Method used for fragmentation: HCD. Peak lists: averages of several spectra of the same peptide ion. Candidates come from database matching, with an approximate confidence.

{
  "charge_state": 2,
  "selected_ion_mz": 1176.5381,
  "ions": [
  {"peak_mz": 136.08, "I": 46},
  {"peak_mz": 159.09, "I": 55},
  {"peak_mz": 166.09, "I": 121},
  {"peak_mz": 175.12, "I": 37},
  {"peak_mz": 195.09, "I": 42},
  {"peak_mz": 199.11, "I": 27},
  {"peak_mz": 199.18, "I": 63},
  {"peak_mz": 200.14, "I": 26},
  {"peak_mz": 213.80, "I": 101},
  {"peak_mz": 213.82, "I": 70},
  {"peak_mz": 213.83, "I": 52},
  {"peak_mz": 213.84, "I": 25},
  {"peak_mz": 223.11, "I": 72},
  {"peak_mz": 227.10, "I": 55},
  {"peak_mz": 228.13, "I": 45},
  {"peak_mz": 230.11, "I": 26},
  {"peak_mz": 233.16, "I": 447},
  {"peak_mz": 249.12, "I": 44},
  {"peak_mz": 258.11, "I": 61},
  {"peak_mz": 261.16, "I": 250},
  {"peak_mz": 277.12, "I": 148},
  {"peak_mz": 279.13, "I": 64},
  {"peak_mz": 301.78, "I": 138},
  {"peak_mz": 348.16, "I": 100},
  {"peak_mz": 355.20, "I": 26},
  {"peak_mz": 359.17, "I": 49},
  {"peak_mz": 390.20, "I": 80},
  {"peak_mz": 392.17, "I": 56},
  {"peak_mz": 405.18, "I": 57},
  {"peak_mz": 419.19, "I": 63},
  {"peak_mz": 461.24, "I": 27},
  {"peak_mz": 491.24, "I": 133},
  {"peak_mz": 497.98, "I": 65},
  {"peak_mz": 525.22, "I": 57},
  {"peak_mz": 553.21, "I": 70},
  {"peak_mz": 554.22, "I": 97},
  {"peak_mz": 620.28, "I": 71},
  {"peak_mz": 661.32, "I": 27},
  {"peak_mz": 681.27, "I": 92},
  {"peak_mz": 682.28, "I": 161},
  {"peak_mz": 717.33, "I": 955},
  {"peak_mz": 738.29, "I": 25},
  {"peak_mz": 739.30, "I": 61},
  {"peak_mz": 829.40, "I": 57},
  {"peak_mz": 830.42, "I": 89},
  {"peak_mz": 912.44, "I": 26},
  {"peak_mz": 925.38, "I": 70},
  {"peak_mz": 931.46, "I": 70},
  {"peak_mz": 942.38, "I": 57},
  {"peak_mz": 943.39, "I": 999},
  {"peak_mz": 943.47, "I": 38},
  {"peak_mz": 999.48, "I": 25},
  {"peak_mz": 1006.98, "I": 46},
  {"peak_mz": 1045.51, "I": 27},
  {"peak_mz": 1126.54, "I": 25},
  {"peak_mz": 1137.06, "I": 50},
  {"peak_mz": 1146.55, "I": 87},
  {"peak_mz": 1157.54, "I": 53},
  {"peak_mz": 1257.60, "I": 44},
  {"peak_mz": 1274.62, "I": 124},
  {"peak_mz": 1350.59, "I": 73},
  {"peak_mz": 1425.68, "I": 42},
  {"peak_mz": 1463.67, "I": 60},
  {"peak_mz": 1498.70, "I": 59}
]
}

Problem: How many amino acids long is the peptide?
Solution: It has 20 residues.

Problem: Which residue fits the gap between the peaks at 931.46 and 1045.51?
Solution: The residue mass of asparagine (N) is 114.04, which matches the gap of 114.05.

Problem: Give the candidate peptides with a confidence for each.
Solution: {"IFEAAELS[Phospho]HQTNTLPEVC[Carbamidomethyl]GR": "secure"}

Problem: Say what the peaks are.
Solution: 175.12 (y1); 392.17 (y3); 491.24 (y4); 620.28 (y5); 717.33 (y6); 830.42 (y7); 931.46 (y8); 1045.51 (y9); 1146.55 (y10); 1274.62 (y11); 261.16 (b2); 390.20 (b3); 461.24 (b4); 661.32 (b6); 233.16 (a2); 348.16 (internal FEA); 419.19 (internal FEAA)